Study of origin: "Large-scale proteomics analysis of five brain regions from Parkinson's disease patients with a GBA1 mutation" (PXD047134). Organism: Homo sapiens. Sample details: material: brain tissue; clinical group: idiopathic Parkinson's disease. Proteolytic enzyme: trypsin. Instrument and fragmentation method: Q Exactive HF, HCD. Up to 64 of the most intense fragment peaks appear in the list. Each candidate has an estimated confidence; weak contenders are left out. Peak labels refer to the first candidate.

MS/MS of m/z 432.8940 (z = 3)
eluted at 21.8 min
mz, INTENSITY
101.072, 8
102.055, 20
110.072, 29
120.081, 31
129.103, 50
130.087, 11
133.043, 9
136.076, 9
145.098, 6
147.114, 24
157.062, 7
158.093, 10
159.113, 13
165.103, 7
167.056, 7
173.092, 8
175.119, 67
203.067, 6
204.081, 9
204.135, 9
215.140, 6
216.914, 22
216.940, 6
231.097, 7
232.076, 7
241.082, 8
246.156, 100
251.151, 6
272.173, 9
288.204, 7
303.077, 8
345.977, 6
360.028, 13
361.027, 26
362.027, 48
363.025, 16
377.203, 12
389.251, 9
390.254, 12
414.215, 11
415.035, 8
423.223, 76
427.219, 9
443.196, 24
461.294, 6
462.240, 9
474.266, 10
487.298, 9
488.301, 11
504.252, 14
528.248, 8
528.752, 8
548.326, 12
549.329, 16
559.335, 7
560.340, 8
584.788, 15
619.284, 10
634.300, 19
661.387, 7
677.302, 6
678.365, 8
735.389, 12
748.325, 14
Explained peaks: 175.119 = y1, 504.252 = y4, 619.284 = y5, 748.325 = y6, 443.196 = y7++, 528.248 = y9++, 584.788 = y10++, 158.093 = y1-NH3, 427.219 = prec-NH3+++, 101.072 = immonium Q, 102.055 = immonium E, 110.072 = immonium H, 528.752 = y9++ 13C
Proposed peptide: KLGIHEDSQNR (very strong, 99%)
PTMs: none
Calculated mass: 1295.6582 Da
Error: +1.5 ppm
Cleavages seen: 7 of 10
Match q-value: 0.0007
Neutral mass: 1295.660 Da
Order taken from the database: G3-I4, S8-N10